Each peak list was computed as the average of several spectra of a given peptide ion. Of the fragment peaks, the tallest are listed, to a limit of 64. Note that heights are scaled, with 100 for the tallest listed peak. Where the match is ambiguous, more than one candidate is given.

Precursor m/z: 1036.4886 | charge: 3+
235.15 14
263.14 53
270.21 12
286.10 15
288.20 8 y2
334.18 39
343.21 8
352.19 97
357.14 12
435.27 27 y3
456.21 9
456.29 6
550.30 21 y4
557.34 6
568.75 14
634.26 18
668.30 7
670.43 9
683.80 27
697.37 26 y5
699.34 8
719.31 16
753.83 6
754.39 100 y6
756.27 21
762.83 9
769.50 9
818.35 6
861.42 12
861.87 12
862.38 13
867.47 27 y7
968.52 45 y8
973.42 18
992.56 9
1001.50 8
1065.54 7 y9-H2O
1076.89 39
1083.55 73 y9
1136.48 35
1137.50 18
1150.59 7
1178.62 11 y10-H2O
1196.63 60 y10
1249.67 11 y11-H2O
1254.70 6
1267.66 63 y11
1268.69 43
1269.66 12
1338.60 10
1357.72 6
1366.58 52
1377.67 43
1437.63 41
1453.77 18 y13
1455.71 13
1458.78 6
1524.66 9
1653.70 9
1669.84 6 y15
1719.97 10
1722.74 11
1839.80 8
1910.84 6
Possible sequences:
1. DIDEN(+0.98)RTEYMVASESVALDTLGFDFLR (fairly high)
2. DIDENR(+0.98)TEYMVASESVALDTLGFDFLR (very low)
Localization is not certain.
Monoisotopic mass: 3106.4441 Da
Bonds covered: 12 of 26
Protein: Amidophosphoribosyltransferase (purF, P0AG16)
Protein's organism: Escherichia coli
Residues the ladder does not order: D1-A12, S13-E14, S15-V16, L26-R27

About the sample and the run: The sample was prepared from Escherichia coli. Fragmentation = HCD.